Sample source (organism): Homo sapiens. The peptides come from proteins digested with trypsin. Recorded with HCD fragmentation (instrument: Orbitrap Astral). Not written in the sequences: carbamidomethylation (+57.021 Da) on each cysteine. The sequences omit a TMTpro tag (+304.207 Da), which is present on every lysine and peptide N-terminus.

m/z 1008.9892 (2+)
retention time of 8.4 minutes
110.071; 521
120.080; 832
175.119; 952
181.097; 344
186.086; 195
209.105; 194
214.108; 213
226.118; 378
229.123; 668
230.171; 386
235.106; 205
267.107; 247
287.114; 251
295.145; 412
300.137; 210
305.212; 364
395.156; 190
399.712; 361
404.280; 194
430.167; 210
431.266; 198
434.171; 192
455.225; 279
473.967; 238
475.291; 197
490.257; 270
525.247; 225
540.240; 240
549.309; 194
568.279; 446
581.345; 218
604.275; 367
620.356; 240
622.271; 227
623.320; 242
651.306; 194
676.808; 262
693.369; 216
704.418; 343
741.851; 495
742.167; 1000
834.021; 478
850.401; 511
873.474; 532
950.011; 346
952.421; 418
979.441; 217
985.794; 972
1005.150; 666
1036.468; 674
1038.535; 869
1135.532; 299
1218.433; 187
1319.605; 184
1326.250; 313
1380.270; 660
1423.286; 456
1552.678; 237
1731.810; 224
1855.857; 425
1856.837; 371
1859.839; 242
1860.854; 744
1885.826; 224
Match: GECQAEGVLFFQGDR
Assignment confidence: 90%
Other contenders: none close
Mods: only the fixed ones
Elemental formula: C81[13C]7H134N22[15N]2O28S
Theoretical neutral mass: 2015.9696 Da
Mass error: -2.8 ppm
Backbone bonds with an ion: 6 of 14
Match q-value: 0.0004
From protein: Hemopexin (HPX, P02790)
Location: 152-166
Precursor neutral mass: 2015.964 Da
Fragment matches: 175.12 -> y1, 1038.54 -> y9, 651.31 -> b3, 850.40 -> b5, 979.44 -> b6, 1036.47 -> b7, 1135.53 -> b8, 604.28 -> y5-H2O, 623.32 -> a3, 120.08 -> immonium F, 305.21 -> whole tag